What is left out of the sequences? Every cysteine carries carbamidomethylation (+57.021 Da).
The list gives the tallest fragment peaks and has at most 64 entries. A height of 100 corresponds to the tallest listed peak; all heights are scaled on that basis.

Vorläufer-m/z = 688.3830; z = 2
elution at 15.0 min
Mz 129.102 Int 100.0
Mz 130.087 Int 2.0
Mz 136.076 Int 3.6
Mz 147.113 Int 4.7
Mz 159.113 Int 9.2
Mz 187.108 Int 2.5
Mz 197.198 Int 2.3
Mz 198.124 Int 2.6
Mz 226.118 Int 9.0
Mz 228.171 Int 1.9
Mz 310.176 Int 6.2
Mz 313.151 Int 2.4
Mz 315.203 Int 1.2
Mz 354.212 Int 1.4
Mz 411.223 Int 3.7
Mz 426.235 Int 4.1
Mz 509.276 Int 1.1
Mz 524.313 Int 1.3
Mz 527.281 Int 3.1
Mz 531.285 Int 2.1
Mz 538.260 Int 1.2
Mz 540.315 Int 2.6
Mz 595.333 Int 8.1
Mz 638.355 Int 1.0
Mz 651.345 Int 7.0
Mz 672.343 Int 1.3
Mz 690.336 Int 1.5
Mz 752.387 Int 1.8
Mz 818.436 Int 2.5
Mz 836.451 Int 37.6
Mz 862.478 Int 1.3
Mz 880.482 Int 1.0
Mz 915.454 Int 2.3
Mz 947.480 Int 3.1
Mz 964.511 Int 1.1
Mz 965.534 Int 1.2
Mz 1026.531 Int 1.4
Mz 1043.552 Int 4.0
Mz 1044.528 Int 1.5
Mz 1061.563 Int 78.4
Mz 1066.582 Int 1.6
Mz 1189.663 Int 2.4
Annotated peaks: 147.113: y1 +K, 310.176: y2 +Y, 411.223: y3 +T, 524.313: y4 +I, 638.355: y5 +N, 836.451: y7 +PT, 964.511: y8 +Q, 1061.563: y9 +P, 531.285: y9++, 1189.663: y10 +K, 595.333: y10++, 187.108: b2 +SV, 315.203: b3 +K, 540.315: b5 +PQ, 965.534: b9, 1066.582: b10 +T, 129.102: y1-H2O, 130.087: y1-NH3, 818.436: y7-H2O, 947.480: y8-NH3, 1043.552: y9-H2O, 1044.528: y9-NH3, 159.113: a2, 198.124: internal PQ-CO, 226.118: internal PQ, 228.171: internal VK, 313.151: internal PTN, 354.212: internal KPQ, 426.235: internal PTNI, 527.281: internal PTNIT, 538.260: internal PQPTN, 651.345: internal PQPTNI, 136.076: immonium Y
Peptide matches:
1. SVKPQPTNITYK, probability 0.99
PTMs: none; Monoisotopic mass: 1374.7507 Da; Precursor error: +0.5 ppm; Backbone bonds with an ion: 9 of 11; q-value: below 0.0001; Source protein: RFA2 protein (SMACR_04802, A0A8S9A6W6)

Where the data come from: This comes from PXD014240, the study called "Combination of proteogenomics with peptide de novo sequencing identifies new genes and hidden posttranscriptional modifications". The material is from Sordaria macrospora. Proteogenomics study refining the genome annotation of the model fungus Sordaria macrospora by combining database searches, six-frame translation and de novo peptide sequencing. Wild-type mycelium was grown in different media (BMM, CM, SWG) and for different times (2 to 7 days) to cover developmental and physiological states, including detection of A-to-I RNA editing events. Conditions of this sample: strain: R19027 (wild type); genotype: wild type; genome: PRJNA391581; material: mycelium; time: 7 days; medium: BMM liquid medium; method: trypsin digestion, pH 8. Protein cleavage by trypsin.